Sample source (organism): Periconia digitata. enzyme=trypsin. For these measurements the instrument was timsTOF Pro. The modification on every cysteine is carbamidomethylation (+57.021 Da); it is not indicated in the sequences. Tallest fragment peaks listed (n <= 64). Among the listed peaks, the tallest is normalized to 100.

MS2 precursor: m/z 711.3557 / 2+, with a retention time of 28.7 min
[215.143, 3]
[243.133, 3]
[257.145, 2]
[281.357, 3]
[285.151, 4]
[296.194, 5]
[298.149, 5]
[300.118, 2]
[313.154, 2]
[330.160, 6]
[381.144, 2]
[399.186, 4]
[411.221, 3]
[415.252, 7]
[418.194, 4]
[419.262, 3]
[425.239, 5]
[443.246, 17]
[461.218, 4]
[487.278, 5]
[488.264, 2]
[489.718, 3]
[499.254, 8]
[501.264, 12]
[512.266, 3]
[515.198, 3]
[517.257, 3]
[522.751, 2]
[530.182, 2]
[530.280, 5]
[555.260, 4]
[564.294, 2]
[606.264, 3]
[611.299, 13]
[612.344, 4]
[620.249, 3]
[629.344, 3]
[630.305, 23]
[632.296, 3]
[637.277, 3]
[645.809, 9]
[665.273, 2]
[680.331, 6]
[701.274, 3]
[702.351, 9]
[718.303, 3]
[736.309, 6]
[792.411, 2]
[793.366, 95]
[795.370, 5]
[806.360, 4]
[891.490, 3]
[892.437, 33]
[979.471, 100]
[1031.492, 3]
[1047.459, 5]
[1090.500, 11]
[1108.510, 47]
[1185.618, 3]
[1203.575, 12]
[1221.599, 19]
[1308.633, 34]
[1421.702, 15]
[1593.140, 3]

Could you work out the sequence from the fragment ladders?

A precursor at m/z 711.3557 with charge 2+ means a neutral mass of 1420.697 Da.

y series (read from the C-terminus; start 19.018, water plus a proton):
y? 501.264: +482.246 = a stretch that the mass alone does not identify
y? 630.305: +129.041 = E
y? 793.366: +163.061 = Y
y? 892.437: +99.071 = V
y? 979.471: +87.034 = S
y? 1108.510: +129.039 = E
y? 1221.599: +113.089 = L/I
y? 1308.633: +87.034 = S
From the end of the y ladder to the whole peptide (MH+): 113.07 = L/I

b ions read from the N-terminal end; the starting point is a proton (1.007):
b? 443.246: +442.239 = a stretch that the mass alone does not identify
b? 530.280: +87.034 = S
b? 629.344: +99.064 = V
b? 792.411: +163.067 = Y

Together the steps give LSLESVYE[482.246], with each open stretch written as its mass. Each L may be isoleucine.

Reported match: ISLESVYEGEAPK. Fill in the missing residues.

GEAPK weighs 482.249, for the gap of 482.246.
Peptide mass: 1420.709 Da (calculated).

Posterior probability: 0.99
Interpreted peaks:
- 979.471: y9
- 793.366: y7
- 1108.510: y10
- 1308.633: y12
- 892.437: y8
- 630.305: y6
- 1221.599: y11
- 443.246: b4
- 1421.702: precursor
- 611.299: y11++
- 1203.575: y11-H2O
- 501.264: y5
- 1090.500: y10-H2O
- 702.351: precursor-H2O++
- 645.809: y12-H2O++
- 415.252: a4
- 296.194: b3-H2O
- 530.280: b5
- 425.239: b4-H2O
- 629.344: b6
- 512.266: b5-H2O
- 243.133: internal LE
- 792.411: b7